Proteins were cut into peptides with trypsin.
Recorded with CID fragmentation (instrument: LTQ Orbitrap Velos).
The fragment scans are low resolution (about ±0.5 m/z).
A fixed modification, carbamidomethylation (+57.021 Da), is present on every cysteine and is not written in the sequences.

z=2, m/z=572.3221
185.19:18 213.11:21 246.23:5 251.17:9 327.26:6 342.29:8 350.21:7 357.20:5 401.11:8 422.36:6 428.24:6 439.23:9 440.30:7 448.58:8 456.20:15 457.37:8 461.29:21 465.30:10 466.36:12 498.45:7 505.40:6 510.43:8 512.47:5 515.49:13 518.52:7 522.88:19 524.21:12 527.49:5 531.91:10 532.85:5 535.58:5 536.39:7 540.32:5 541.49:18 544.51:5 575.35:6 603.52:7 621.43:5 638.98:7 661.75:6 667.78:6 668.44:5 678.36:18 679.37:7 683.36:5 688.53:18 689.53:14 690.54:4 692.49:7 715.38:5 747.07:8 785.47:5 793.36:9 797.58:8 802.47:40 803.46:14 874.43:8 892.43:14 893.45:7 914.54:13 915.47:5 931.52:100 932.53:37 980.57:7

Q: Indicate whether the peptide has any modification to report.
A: No modifications to list.

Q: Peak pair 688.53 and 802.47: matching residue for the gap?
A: The gap comes to 113.94. The residue that fits is asparagine (N), residue mass 114.04.

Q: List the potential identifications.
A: VIENINSQVK
Confidence: 99%

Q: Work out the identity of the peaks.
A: {"185.19": "a(2)", "213.11": "b(2)", "246.23": "y(2)", "342.29": "b(3)", "357.20": "y(3)-NH3", "428.24": "a(4)", "439.23": "b(4)-NH3", "456.20": "b(4)", "461.29": "y(4)", "466.36": "y(8)++", "522.88": "y(9)++", "575.35": "y(5)", "683.36": "b(6)", "688.53": "y(6)", "785.47": "y(7)-NH3", "802.47": "y(7)", "803.46": "y(7) M+1", "914.54": "y(8)-NH3", "915.47": "y(8)-NH3 M+1", "931.52": "y(8)", "932.53": "y(8) M+1", "980.57": "b(9)-NH3"}